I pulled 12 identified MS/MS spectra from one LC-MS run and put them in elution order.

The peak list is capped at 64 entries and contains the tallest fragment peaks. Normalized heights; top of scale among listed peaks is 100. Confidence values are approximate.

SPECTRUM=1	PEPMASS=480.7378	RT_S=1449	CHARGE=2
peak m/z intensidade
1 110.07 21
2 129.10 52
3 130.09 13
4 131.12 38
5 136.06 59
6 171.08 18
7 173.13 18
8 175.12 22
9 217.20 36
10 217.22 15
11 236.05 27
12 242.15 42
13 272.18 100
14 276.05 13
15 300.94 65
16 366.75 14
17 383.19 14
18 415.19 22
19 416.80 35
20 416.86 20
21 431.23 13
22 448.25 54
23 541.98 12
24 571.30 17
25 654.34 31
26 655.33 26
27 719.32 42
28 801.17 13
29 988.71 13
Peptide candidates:
  IQANM(ox)DPR (90%)
Formula: C38H65N13O14S | Error: +12.0 ppm | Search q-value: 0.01 | Observed mass: 959.461 Da
What each peak is:
175.12 y1
242.15 b2
272.18 y2
719.32 y6

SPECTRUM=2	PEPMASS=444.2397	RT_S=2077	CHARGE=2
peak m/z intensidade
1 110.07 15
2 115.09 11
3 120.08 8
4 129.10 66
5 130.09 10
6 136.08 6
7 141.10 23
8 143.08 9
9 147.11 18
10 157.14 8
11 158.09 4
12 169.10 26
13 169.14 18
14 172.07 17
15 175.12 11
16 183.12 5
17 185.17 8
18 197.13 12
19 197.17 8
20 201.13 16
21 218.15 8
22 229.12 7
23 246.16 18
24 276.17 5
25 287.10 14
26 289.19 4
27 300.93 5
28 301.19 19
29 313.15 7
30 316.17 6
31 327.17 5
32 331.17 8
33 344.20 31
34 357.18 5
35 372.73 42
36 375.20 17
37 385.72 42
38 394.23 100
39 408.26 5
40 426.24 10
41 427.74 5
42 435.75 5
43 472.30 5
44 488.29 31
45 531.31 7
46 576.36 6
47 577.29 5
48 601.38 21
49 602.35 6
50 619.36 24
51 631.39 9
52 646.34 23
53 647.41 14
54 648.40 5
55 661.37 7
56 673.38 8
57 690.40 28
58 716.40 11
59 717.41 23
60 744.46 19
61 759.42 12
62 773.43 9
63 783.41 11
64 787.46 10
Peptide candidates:
  NGDILEAR (99%)
Formula: C36H62N12O14 | Error: +15.8 ppm | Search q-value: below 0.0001 | Species: Leuconostoc gasicomitatum | Observed mass: 886.465 Da
What each peak is:
158.09 y1-NH3
172.07 b2
175.12 y1
246.16 y2
287.10 b3
301.19 y5^2+
375.20 y3
488.29 y4
601.38 y5
716.40 y6
773.43 y7

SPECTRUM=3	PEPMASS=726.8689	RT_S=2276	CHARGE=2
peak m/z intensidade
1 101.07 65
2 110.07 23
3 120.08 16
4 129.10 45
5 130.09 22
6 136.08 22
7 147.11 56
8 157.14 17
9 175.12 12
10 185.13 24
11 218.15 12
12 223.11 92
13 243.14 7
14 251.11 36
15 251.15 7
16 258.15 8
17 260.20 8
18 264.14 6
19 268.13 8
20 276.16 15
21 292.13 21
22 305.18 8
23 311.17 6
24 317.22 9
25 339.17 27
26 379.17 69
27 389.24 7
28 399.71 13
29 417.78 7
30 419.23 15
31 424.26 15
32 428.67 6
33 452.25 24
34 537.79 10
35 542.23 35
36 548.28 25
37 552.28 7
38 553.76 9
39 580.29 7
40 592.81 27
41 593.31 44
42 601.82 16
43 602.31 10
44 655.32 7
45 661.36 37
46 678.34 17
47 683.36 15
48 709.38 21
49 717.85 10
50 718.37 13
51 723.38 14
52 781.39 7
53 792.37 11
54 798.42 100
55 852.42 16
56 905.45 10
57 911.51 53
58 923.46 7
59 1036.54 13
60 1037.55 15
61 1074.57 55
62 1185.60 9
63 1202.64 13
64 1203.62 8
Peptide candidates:
  SYQYIHLENSAK (99%)
Formula: C65H97N17O21 | Error: +12.9 ppm | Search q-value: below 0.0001 | Species: Leuconostoc gasicomitatum | Observed mass: 1451.723 Da
What each peak is:
101.07 immonium Q
110.07 immonium H
129.10 y1-H2O
130.09 y1-NH3
136.08 immonium Y
147.11 y1
218.15 y2
223.11 a2
243.14 internal LE
251.11 b2
251.15 internal IH
264.14 internal YQ-CO
292.13 internal YQ
305.18 y3
379.17 b3
399.71 y7^2+
419.23 y4
537.79 y9^2+
542.23 b4
548.28 y5
592.81 y10-H2O^2+
593.31 y10-NH3^2+
601.82 y10^2+
655.32 b5
661.36 y6
683.36 y11^2+
781.39 y7-NH3
792.37 b6
798.42 y7
911.51 y8
1074.57 y9
1185.60 y10-NH3
1202.64 y10

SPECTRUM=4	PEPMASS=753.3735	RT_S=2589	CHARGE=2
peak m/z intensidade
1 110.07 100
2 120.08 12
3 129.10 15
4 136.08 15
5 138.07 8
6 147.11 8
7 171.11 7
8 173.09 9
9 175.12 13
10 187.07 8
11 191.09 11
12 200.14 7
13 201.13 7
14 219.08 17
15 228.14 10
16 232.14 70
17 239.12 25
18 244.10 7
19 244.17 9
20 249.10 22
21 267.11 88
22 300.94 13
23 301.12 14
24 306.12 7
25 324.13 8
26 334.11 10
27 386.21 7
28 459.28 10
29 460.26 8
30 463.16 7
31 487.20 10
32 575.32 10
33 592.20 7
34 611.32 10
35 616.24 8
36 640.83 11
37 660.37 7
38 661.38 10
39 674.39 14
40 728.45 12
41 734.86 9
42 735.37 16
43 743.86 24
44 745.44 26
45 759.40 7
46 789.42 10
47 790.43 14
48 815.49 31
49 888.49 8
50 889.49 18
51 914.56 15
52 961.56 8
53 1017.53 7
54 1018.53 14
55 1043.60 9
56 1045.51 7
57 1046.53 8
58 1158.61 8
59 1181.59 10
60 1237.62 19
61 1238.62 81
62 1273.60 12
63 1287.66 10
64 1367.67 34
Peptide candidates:
  M(ox)ADEEVSGLVAVNR (90%)
Formula: C61H104N18O24S | Error: +8.8 ppm | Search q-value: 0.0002 | Observed mass: 1504.732 Da
What each peak is:
175.12 y1
191.09 a2
219.08 b2
334.11 b3
459.28 y4
463.16 b4
592.20 b5
728.45 y7
815.49 y8
914.56 y9
1043.60 y10
1287.66 y12

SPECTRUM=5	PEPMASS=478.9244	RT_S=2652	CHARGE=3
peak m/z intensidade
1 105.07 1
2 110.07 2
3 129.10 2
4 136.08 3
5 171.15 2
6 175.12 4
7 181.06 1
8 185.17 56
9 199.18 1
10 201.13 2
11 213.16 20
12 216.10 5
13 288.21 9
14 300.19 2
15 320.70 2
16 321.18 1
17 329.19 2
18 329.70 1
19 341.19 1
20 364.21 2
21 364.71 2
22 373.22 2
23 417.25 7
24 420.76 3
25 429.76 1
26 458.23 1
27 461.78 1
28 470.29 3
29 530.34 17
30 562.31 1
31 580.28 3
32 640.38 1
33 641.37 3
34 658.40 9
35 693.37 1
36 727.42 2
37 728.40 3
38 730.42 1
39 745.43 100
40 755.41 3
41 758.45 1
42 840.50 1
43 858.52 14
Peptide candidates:
  QTLVHYLGMASSK (90%)
Formula: C63H103N17O19S | Error: +12.3 ppm | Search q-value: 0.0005 | Observed mass: 1433.751 Da
What each peak is:
110.07 immonium H
129.10 y1-H2O
136.08 immonium Y
321.18 y3
562.31 b5-NH3
580.28 y6
693.37 y7

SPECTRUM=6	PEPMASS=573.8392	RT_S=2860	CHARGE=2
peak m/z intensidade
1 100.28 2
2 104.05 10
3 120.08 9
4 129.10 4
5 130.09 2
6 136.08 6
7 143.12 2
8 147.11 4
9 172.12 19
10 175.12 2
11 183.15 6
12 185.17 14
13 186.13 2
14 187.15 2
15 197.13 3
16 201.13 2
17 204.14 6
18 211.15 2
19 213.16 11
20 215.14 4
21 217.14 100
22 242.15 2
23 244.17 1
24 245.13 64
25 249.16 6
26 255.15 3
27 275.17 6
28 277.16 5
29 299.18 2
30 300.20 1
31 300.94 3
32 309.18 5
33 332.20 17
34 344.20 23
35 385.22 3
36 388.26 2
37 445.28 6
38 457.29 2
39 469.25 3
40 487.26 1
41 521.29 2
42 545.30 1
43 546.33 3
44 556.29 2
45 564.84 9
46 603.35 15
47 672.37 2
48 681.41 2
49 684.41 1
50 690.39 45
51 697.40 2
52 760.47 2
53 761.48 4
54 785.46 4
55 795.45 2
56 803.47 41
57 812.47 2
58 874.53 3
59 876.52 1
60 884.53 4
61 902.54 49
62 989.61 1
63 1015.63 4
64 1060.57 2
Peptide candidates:
  MIVLSGTIGAGK (99%)
Formula: C50H91N13O15S | Error: +14.0 ppm | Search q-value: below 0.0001 | Observed mass: 1145.664 Da
What each peak is:
104.05 immonium M
129.10 y1-H2O
130.09 y1-NH3
147.11 y1
185.17 internal IV-CO
186.13 y2-H2O
187.15 internal TI-CO
197.13 internal TI-H2O
201.13 internal LS
204.14 y2
213.16 internal IV
215.14 internal TI
217.14 a2
242.15 internal IGA
245.13 b2
275.17 y3
300.20 internal VLS
332.20 y4
344.20 b3
445.28 y5
457.29 b4
546.33 y6
603.35 y7
672.37 y8-H2O
690.39 y8
785.46 y9-H2O
803.47 y9
884.53 y10-H2O
902.54 y10
1015.63 y11

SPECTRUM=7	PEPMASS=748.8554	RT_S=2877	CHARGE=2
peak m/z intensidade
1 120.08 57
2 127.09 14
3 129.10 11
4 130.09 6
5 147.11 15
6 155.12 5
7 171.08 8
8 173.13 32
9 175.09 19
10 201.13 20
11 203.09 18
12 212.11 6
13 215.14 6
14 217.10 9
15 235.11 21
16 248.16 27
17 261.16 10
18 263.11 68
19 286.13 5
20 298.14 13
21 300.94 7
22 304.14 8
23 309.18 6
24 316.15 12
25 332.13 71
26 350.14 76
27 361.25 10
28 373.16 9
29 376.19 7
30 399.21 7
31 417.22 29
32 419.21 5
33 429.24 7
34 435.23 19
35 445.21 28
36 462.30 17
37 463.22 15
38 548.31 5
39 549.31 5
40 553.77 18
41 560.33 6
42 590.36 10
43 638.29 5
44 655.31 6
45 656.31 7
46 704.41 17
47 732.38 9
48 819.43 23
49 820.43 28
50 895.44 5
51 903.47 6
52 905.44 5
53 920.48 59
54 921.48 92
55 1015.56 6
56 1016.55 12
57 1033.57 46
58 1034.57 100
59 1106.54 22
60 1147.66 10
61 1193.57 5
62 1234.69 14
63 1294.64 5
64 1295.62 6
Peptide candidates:
  AMTSPNYGDWLNK (90%)
Formula: C66H97N17O21S | Error: +13.1 ppm | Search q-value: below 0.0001 | Species: Leuconostoc gasicomitatum | Observed mass: 1495.696 Da
What each peak is:
129.10 y1-H2O
130.09 y1-NH3
147.11 y1
175.09 a2
203.09 b2
261.16 y2
286.13 b3-H2O
304.14 b3
373.16 b4-H2O
553.77 y9^2+
560.33 y4
732.38 y6
895.44 y7
1106.54 y9
1193.57 y10
Probable second peptide in the scan: FDSILTDNGATITK, charge 2, m/z 748.40; its peaks: y2 248.16, b2 263.11, b3 350.14, y3 361.25, y4 462.30, b4 463.22, y6 590.36, y7 704.41, y8 819.43, y9 920.48, y10 1033.57

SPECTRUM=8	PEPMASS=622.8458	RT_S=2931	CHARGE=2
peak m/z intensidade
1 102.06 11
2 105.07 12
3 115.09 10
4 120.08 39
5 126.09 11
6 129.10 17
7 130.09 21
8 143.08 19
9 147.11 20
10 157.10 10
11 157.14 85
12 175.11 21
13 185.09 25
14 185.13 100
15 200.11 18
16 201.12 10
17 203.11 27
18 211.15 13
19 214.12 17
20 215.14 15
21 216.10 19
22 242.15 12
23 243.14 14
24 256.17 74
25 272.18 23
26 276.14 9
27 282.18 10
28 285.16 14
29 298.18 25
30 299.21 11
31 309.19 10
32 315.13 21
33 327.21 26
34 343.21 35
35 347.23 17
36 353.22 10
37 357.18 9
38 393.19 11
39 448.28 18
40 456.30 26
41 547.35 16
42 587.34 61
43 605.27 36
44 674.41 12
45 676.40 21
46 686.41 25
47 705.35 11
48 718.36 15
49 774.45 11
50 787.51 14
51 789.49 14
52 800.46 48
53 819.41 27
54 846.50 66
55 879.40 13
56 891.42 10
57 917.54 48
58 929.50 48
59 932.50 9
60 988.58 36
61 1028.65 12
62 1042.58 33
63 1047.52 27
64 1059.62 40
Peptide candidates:
  TTLENVMLAPR (99%)
Formula: C53H93N15O17S | Error: +14.1 ppm | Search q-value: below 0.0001 | Observed mass: 1243.677 Da
What each peak is:
102.06 immonium E
175.11 a2
185.09 b2-H2O
203.11 b2
272.18 y2
282.18 internal LAP
298.18 b3-H2O
343.21 y3
357.18 internal LEN
456.30 y4
587.34 y5
686.41 y6
800.46 y7
929.50 y8
1042.58 y9
Probable second peptide in the scan: ALAAAGLEVTSIK, charge 2, m/z 622.37; its peaks: y1 147.11, b2 185.13, b3 256.17, b4 327.21, y3 347.23, y4 448.28, y5 547.35, y6 676.40, y7 789.49, y8 846.50, y9 917.54, y10 988.58, y11 1059.62

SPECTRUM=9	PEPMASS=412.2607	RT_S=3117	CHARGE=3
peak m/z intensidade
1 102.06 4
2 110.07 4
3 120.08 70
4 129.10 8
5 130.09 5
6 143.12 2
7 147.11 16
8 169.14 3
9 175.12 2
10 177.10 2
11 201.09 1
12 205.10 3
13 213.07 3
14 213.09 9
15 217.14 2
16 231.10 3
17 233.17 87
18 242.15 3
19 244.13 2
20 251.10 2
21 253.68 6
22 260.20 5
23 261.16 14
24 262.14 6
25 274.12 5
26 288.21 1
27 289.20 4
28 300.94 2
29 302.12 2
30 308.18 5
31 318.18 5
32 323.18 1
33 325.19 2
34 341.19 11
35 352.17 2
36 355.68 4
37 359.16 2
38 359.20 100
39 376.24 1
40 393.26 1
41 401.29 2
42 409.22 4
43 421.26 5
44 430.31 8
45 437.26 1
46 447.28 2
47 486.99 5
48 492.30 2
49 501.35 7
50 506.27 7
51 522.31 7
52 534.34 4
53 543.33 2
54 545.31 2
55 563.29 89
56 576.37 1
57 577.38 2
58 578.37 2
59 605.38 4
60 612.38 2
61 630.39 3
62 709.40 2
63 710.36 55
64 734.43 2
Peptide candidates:
  GLHLLAEAGLIK (90%)
Formula: C57H99N15O15 | Error: +12.7 ppm | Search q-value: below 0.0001 | Species: Leuconostoc gasicomitatum | Observed mass: 1233.760 Da
What each peak is:
102.06 immonium E
110.07 immonium H
129.10 y1-H2O
130.09 y1-NH3
143.12 a2
147.11 y1
260.20 y2
308.18 b3
421.26 b4
430.31 y4
501.35 y5
534.34 b5
605.38 b6
612.38 y6-H2O
630.39 y6
734.43 b7
Probable second peptide in the scan: LFGFPDK, charge 2, m/z 412.23; its peaks: b2 261.16, y2 262.14, b3 318.18, y3 359.20, y4 506.27, y5 563.29, y6 710.36

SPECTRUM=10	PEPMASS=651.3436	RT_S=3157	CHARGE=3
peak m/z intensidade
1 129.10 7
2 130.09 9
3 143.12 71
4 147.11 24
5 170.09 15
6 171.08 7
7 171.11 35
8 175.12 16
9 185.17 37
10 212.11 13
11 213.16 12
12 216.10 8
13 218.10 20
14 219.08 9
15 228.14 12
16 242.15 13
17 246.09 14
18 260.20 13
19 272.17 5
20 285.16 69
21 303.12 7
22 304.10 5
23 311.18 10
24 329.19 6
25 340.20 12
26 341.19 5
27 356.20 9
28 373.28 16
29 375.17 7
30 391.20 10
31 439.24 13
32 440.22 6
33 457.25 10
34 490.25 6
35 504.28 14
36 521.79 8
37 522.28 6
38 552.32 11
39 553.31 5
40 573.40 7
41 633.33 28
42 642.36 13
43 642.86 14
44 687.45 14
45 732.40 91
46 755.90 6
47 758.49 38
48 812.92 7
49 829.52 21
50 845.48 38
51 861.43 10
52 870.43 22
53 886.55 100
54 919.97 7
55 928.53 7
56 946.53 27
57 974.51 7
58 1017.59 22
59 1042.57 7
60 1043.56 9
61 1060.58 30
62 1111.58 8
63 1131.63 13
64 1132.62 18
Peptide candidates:
  IVDNGTLQHLEEISMPR (90%)
Formula: C83H138N24O28S | Error: +13.1 ppm | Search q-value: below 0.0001 | Species: Leuconostoc gasicomitatum | Observed mass: 1951.009 Da
What each peak is:
175.12 y1
185.17 a2
213.16 b2
272.17 y2
490.25 y4
755.90 y13^2+
812.92 y14^2+
861.43 y7
870.43 y15^2+
919.97 y16^2+
974.51 y8
1111.58 y9
Probable second peptide in the scan: GINMGAANSILIK, charge 2, m/z 651.37; its peaks: y1 147.11, b2 171.11, y2 260.20, b3 285.16, y3 373.28, y5 573.40, y6 687.45, y7 758.49, y9 886.55, y10 1017.59, y11 1131.63

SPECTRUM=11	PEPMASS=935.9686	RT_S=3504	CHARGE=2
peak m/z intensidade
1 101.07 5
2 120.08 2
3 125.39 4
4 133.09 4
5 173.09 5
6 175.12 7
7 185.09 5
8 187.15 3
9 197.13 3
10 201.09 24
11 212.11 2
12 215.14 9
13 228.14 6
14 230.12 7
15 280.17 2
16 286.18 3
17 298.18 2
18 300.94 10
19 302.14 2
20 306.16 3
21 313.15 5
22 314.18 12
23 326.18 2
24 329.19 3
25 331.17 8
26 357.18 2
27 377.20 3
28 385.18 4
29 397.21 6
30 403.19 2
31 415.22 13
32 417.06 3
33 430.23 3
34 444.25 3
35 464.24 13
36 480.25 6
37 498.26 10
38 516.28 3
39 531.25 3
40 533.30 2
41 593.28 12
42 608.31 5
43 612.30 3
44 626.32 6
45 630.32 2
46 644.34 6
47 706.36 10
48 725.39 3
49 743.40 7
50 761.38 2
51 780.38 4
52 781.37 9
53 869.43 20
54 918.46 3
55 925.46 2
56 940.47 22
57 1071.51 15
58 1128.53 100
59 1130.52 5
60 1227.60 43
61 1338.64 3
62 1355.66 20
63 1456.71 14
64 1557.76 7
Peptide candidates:
  AEITTQVGMAYIESAMR (99%)
Formula: C79H131N21O27S2 | Error: +14.0 ppm | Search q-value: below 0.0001 | Observed mass: 1869.923 Da
What each peak is:
101.07 immonium Q
173.09 a2
175.12 y1
187.15 internal IT-CO
197.13 internal IT-H2O
201.09 b2
212.11 internal TQ-H2O
215.14 internal IT
228.14 internal QV
230.12 internal TQ
286.18 a3
306.16 y2
313.15 internal TTQ-H2O
314.18 b3
329.19 internal TQV
331.17 internal TTQ
377.20 y3
397.21 b4-H2O
415.22 b4
430.23 internal TTQV
444.25 internal ITTQ
464.24 y4
498.26 b5-H2O
516.28 b5
593.28 y5
626.32 b6-H2O
644.34 b6
706.36 y6
725.39 b7-H2O
743.40 b7
869.43 y7
940.47 y8
1071.51 y9
1128.53 y10
1227.60 y11
1338.64 y12-NH3
1355.66 y12
1456.71 y13
1557.76 y14

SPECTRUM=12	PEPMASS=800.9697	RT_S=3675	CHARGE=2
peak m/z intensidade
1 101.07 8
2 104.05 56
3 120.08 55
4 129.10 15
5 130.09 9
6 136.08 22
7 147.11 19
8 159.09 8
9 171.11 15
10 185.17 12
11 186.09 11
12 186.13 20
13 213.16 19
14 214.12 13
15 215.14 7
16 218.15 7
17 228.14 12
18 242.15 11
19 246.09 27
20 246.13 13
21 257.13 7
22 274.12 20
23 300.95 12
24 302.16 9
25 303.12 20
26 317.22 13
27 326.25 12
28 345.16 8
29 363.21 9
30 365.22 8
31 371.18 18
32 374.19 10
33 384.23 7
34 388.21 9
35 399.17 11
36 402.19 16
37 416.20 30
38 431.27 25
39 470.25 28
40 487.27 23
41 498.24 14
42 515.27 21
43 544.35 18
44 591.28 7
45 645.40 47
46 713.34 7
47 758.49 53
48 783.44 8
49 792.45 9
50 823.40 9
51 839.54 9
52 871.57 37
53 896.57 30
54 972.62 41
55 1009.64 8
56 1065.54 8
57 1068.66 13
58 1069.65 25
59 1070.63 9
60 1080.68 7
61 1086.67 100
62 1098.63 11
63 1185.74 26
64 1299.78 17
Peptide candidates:
  LGMNVNTLLTLNGLK (99%)
Formula: C70H125N19O21S | Error: +14.4 ppm | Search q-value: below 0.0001 | Observed mass: 1599.925 Da
What each peak is:
104.05 immonium M
129.10 y1-H2O
130.09 y1-NH3
147.11 y1
171.11 b2
186.13 internal NV-CO
214.12 internal NV
215.14 internal TL
228.14 internal LN
246.09 internal MN
302.16 b3
303.12 internal GMN
317.22 y3
345.16 internal MNV
388.21 a4
399.17 b4-NH3
402.19 internal GMNV
416.20 b4
431.27 y4
487.27 a5
498.24 b5-NH3
515.27 b5
544.35 y5
645.40 y6
713.34 b7-NH3
758.49 y7
792.45 prec-NH3^2+
871.57 y8
972.62 y9
1068.66 y10-H2O
1069.65 y10-NH3
1086.67 y10
1185.74 y11
1299.78 y12

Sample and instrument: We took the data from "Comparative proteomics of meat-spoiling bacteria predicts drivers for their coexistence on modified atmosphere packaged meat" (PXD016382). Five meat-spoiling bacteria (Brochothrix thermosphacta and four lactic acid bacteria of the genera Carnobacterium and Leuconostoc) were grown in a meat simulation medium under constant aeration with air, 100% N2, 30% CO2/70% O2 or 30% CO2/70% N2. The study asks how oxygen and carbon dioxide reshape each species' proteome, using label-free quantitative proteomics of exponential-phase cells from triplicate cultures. Recorded for this sample: material: bacterial cells; medium: meat simulation medium; time: exponential growth phase. Digestion enzyme: trypsin. Peptides were fragmented with HCD and the spectra were recorded on Q Exactive HF-X.